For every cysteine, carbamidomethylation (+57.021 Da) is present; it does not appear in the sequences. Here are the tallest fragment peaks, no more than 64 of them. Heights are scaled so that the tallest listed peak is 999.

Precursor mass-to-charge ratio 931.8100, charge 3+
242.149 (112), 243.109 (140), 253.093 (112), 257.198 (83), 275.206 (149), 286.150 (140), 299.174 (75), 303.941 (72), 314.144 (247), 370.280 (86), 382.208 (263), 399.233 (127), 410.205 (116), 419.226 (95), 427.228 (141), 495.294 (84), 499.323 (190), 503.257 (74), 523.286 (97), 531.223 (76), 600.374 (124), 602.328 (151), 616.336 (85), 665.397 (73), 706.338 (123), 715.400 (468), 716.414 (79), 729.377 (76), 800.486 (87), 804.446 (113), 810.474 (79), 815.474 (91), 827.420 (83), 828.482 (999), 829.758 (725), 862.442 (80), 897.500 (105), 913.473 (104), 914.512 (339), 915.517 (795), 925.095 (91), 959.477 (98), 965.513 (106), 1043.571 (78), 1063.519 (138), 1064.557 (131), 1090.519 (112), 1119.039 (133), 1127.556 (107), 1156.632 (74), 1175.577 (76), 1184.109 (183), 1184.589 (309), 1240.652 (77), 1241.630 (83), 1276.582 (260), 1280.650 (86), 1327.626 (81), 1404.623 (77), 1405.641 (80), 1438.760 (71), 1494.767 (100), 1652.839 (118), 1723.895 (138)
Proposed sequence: GANALLQCEIAGTGPFEVNWFKDKK
Probability: 90%
Formula: C126H193N33O37S; Calculated mass: 2792.3956 Da; Explained intensity: 27%; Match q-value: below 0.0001; Taxon: Mus musculus; Neutral mass: 2792.408 Da; Order not shown by the fragments: G1-N3, C8-I10, G12-T13, G14-V18, N19-W20, F21-D23
Ion assignments: y2 +KK 275.206, y5 +FKD 665.397, y7 +NW 965.513, y12 1494.767, y14 +GT 1652.839, y15 +A 1723.895, y15(2+) 862.442, y18(2+) +CEI 1063.519, y19(2+) +Q 1127.556, y20(2+) +L 1184.109, y21(2+) +L 1240.652, b3 +GAN 243.109, b4 +A 314.144, b5 +L 427.228, y2-H2O 257.198, y19-NH3(2+) 1119.039, y20-NH3(2+) 1175.577, b5-NH3 410.205, b6-NH3 523.286, a4 286.150, a5 399.233, int IAG 242.149, int LQCE 531.223

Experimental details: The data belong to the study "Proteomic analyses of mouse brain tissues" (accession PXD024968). Source species: Mus musculus. Protein cleavage by trypsin. The spectra come from Q Exactive HF, and fragmentation was by HCD.